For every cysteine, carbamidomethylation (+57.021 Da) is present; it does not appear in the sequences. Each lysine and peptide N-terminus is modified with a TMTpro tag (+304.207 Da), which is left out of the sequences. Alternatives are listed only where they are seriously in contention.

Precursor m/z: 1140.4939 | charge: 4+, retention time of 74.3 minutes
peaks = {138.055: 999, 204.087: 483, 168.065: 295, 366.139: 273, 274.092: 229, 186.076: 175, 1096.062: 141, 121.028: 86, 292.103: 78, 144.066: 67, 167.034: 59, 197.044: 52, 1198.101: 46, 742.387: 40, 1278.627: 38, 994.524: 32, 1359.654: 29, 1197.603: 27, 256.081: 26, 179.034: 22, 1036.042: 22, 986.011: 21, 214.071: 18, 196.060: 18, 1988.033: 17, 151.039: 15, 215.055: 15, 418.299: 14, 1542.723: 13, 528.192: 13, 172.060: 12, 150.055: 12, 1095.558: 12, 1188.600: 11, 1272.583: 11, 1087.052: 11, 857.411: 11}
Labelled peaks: HexNAc fragment oxonium at 138.055; HexNAc fragment oxonium at 144.066; HexNAc-2H2O oxonium at 168.065; HexNAc-H2O oxonium at 186.076; HexNAc oxonium at 204.087; NeuAc-H2O oxonium at 274.092; NeuAc oxonium at 292.103; HexHexNAc oxonium at 366.139; b1 at 418.299; Hex2HexNAc oxonium at 528.192; y5 at 742.387; y6 at 857.411; Y0++ at 994.524; Y1++ at 1096.062; Y2++ at 1197.603; Y2++ iso1 at 1198.101; y10 at 1272.583; Y3++ at 1278.627; Y4++ at 1359.654; Y0 at 1988.033
Ranking:
1. LAN[Glycan:HexNAc5Hex6NeuAc2]LTQGEDQYYLR via the M+1 peak: probable
PTMs: an N-glycan of composition HexNAc5Hex6NeuAc2 on N3
Elemental formula: C180[13C]7H298N28[15N]2O99
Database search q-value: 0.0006
From protein: Clusterin (CLU, P10909)
Position in protein: 372-385
Neutral mass: 4557.946 Da (M+1 peak)

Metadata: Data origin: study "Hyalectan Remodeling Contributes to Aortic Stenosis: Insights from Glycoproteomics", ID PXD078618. The sample was taken from Homo sapiens. Guanidine HCl extracts of valve leaflets; reduction, alkylation, trypsin/LysC digestion, C18 cleanup, TMTpro 16plex labelling, HILIC-Z glycopeptide enrichment into 16 fractions; nanoLC C18 on Orbitrap Ascend with HCD-alt-EThcD. The sample was digested using trypsin. Mass spectrometer Orbitrap Ascend, fragmentation HCD.